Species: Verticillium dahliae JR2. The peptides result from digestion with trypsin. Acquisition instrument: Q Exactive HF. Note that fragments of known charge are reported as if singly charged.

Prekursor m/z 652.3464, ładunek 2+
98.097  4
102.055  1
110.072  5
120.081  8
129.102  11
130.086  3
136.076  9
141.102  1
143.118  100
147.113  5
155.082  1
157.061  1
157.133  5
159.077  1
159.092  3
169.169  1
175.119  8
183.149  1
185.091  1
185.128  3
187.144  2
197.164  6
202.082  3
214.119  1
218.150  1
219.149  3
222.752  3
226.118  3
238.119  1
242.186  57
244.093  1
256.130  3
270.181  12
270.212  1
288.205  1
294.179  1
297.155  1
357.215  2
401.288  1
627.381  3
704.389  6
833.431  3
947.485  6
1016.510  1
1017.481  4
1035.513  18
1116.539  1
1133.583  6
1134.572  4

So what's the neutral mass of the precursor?
With 1.00728 as the proton mass, (m/z − 1.00728) × 2 = 1302.678 Da.

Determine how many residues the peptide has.
11 residues.

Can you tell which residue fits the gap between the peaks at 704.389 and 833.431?
Gap: 129.042 | Match: glutamate (E) | Residue mass: 129.043

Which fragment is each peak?
175.119 y1 +R | 288.205 y2 +L | 401.288 y3 +I | 704.389 y6 +SSE | 833.431 y7 +E | 947.485 y8 +N | 1133.583 y10 +VS | 270.181 b2 +(cam)-IV | 357.215 b3 +S | 1016.510 y9-H2O | 1017.481 y9-NH3 | 1116.539 y10-NH3 | 143.118 a1 | 242.186 a2 | 202.082 internal-SN | 244.093 internal-NE | 102.055 immonium E

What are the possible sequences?
(cam)-IVSNESSEILR - probable, 90%